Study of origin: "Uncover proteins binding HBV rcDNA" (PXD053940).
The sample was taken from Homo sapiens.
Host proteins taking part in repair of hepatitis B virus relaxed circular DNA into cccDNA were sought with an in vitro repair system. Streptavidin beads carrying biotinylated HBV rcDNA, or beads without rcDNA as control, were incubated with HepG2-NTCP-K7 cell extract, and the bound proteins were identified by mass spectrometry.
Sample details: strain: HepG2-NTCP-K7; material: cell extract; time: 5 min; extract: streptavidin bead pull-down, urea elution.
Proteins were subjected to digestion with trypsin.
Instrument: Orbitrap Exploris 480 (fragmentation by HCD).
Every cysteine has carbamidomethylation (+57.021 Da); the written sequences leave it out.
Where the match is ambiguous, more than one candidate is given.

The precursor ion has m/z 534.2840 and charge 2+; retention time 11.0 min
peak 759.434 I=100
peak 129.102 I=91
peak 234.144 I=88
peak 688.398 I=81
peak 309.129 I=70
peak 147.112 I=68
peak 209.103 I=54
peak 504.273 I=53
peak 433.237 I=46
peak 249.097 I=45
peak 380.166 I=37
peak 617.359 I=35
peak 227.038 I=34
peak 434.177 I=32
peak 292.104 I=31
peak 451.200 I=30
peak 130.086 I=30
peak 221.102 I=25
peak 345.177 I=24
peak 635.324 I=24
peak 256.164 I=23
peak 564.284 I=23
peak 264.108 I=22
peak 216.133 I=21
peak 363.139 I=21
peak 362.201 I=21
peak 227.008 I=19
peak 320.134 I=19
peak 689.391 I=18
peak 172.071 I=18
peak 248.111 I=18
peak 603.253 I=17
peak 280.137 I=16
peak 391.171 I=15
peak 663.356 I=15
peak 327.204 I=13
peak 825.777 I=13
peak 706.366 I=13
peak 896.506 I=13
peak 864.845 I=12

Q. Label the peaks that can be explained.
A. y1-H2O = 129.102, y1-NH3 = 130.086, y1 = 147.112, b1 = 172.071, internal HA = 209.103, y2-H2O = 216.133, y2 = 234.144, internal AAL = 256.164, internal HAA = 280.137, b2-NH3 = 292.104, b2 = 309.129, internal AALA = 327.204, y3-NH3 = 345.177, y3 = 362.201, b3-NH3 = 363.139, b3 = 380.166, y4 = 433.237, b4-NH3 = 434.177, b4 = 451.200, y5 = 504.273, b5 = 564.284, y6 = 617.359, b6 = 635.324, y7 = 688.398, b7 = 706.366, y8 = 759.434

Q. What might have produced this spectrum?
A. [+43.0058]-QHAALAAQSK, fairly confident, 90%